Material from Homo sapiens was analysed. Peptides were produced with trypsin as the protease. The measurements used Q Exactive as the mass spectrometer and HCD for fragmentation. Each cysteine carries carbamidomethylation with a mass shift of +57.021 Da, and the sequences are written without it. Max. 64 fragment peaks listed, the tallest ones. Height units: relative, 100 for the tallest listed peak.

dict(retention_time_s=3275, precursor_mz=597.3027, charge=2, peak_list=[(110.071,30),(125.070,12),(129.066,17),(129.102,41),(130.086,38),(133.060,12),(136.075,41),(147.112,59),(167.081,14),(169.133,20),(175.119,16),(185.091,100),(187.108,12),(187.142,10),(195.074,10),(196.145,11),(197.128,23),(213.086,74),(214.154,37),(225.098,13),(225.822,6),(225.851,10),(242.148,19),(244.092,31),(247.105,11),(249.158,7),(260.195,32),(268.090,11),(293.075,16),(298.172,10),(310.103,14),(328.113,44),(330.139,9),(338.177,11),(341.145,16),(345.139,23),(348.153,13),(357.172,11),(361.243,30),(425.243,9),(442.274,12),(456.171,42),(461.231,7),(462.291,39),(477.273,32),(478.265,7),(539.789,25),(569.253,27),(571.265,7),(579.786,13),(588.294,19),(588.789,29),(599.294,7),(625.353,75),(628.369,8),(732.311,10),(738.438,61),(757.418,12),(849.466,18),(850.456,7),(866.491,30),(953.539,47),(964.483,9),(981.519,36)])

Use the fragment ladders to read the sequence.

From precursor m/z 597.3027 and charge 2+, the neutral mass comes to 1192.591 Da.

The y ions, taken from the C-terminus, build up from water plus a proton (19.018):
y1 147.112: +128.094 = K
y2 260.195: +113.083 = L/I
y3 361.243: +101.048 = T
y4 462.291: +101.048 = T
y5 625.353: +163.062 = Y
y6 738.438: +113.085 = L/I
y7 866.491: +128.053 = Q
y8 981.519: +115.028 = D
From the final y ion to the full peptide (MH+): 212.08 = possibly D + P

b series (read from the N-terminus; start 1.007, a proton):
b2 213.086: +212.079 = possibly D + P
b3 328.113: +115.027 = D
b4 456.171: +128.058 = Q
b5 569.253: +113.082 = L/I
b6 732.311: +163.058 = Y

From these steps alone: (212.079 Da)DQLYTTLK. Each L may be isoleucine.

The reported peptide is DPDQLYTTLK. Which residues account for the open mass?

212.079 Da is DP, whose residues add up to 212.080.
The whole peptide comes to 1192.598 Da, against 1192.591 measured.

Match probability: 0.99
Annotation: y1-H2O 129.10; y1-NH3 130.09; imm Y 136.08; y1 147.11; a2 185.09; b2-H2O 195.07; b2 213.09; int. QL-CO 214.15; int. QL 242.15; int. DQ 244.09; y2 260.20; b3-H2O 310.10; b3 328.11; int. PDQ 341.15; y3 361.24; y7-NH3^2 425.24; b4 456.17; y4 462.29; y9^2 539.79; b5 569.25; parent-H2O^2 588.29; parent-NH3^2 588.79; y5 625.35; b6 732.31; y6 738.44; y7-NH3 849.47; y7 866.49; y8-NH3 964.48; y8 981.52